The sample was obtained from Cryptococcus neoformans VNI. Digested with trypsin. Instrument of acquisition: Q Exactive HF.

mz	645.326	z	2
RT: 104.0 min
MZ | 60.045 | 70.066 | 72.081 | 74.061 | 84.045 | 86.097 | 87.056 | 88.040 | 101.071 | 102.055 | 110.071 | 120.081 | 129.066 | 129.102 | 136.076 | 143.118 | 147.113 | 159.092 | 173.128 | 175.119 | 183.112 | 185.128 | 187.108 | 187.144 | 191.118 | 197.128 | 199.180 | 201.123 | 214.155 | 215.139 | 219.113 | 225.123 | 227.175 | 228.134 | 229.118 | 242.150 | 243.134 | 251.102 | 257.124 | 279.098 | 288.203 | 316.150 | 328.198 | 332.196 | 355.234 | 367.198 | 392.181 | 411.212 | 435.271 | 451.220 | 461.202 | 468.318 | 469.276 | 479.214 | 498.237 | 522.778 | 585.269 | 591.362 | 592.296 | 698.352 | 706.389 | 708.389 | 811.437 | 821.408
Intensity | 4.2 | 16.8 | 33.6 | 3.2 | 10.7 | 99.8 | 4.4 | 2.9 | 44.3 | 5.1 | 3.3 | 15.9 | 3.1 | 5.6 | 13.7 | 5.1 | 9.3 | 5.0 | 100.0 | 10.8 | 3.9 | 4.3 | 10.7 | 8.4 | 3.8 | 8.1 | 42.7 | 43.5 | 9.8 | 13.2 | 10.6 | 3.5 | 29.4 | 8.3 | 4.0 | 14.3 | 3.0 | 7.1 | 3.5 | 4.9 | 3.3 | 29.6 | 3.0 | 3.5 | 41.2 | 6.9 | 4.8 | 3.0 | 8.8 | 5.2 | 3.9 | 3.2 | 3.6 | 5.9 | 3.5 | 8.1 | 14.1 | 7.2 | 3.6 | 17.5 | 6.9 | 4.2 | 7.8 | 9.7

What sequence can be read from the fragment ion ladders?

The precursor has m/z 645.326 and charge 2+, which gives a neutral mass of 1288.637 Da.

y ladder from the C-terminus, baseline water + proton = 19.018:
y1 147.113: +128.095 = K
y3 367.198: +220.085 = a gap that may be G + Y (this step gives no order)
y4 498.237: +131.039 = M
y5 585.269: +87.032 = S
y6 698.352: +113.083 = L/I
y7 811.437: +113.085 = L/I
Spacing between the final y ion and MH+: 478.21 = an open gap

From a start of one proton (1.007), the b ions read from the N-terminal end:
b2 201.123: +200.116 = a gap that may be L/I + S, or T + V (this step gives no order)
b3 316.150: +115.027 = D
b4 479.214: +163.064 = Y
b5 592.296: +113.082 = L/I

Putting the steps together: {200.116}DYLLSM{220.085}K. This is not a full sequence. Read L as L or I.

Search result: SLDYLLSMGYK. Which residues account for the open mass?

- SL: calculated 200.116, observed 200.116
- GY: calculated 220.085, observed 220.085
Calculated mass 1288.637 Da; observed 1288.637 Da.

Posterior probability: 0.99
Peak identities:
60.05 a1
86.10 imm. L/I
88.04 imm. D
129.10 y1-H2O
136.08 imm. Y
147.11 y1
173.13 a2
183.11 b2-H2O
199.18 int(LL-CO)
201.12 b2
227.18 int(LL)
229.12 int(LD)
251.10 int(DY-CO)
279.10 int(DY)
316.15 b3
367.20 y3
392.18 int(LDY)
451.22 a4
461.20 b4-H2O
479.21 b4
498.24 y4
585.27 y5
592.30 b5
698.35 y6
811.44 y7